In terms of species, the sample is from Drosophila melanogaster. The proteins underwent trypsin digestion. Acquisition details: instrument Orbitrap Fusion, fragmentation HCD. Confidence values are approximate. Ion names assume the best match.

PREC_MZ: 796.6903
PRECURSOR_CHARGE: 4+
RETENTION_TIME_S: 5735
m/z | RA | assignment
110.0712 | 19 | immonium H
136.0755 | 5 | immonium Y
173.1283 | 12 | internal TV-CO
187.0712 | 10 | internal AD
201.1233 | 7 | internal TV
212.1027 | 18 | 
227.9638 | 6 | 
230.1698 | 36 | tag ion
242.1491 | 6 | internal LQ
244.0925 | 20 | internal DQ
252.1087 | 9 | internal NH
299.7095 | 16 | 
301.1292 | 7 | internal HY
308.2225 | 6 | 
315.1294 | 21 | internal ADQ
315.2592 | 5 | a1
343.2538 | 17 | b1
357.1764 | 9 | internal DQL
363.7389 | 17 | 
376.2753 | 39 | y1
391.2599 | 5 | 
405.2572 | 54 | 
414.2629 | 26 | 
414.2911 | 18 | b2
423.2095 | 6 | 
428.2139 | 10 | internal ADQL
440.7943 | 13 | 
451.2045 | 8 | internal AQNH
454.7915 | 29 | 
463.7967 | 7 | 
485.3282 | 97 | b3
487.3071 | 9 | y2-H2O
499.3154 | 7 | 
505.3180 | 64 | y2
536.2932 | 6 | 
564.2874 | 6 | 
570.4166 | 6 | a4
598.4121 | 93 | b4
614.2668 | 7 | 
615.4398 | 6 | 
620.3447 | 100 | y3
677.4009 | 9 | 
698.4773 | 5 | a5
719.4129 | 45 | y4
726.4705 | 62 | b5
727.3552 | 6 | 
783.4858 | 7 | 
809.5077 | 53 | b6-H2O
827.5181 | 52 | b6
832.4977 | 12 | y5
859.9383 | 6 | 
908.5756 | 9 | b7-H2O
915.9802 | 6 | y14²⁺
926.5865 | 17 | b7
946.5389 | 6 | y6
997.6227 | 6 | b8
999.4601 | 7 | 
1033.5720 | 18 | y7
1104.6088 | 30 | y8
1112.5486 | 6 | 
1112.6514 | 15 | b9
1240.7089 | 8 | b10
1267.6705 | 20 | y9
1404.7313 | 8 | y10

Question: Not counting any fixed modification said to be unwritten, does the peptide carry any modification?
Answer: Yep: a TMT 6/10/11-plex tag on the N-terminus and a TMT 6/10/11-plex tag on K25.

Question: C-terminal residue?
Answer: Lysine [K].

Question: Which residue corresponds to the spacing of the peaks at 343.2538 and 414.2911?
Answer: Here the gap is 71.0373, a match for alanine (A) with its residue mass of 71.0371.

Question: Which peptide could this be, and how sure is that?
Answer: (tmt)-IAALQTVADQLIAQNHYASNLVDEK(tmt) (0.99)

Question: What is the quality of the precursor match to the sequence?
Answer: m/z (calc) = 796.6908; error = -0.6 ppm.

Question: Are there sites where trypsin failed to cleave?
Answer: No missed sites.

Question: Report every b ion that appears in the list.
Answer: b1, b2, b3, b4, b5, b6, b7, b8, b9 and b10.